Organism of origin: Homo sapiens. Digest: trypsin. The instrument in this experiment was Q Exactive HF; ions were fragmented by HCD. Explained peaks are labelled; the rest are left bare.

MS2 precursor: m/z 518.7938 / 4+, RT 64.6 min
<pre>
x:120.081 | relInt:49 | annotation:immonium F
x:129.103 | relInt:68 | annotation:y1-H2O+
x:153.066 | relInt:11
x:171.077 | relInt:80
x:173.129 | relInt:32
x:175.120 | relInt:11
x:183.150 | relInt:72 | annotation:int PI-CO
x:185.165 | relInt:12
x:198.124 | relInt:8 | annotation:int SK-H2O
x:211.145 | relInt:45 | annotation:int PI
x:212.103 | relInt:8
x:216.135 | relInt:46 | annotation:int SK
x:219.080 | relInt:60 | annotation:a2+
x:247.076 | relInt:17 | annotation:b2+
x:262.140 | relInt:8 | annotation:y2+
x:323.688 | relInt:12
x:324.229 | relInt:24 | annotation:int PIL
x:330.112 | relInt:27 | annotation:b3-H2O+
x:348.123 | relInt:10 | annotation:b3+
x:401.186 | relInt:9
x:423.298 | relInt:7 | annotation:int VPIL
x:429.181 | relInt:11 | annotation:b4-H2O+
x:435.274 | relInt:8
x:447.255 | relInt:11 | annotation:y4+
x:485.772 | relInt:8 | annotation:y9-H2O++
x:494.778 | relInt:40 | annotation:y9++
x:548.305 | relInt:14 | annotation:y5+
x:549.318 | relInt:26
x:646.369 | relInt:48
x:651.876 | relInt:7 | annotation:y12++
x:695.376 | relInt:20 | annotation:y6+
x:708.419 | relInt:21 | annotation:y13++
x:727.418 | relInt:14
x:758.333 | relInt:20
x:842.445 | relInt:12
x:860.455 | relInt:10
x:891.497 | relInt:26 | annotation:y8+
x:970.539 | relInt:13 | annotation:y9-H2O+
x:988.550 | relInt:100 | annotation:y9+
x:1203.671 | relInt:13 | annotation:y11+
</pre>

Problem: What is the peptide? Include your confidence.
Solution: DMTVPILVSKPPVFTGKDK, very high

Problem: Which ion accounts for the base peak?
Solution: The signal at m/z 988.550 is annotated y9+: the last 9 residues (PPVFTGKDK), charge 1+.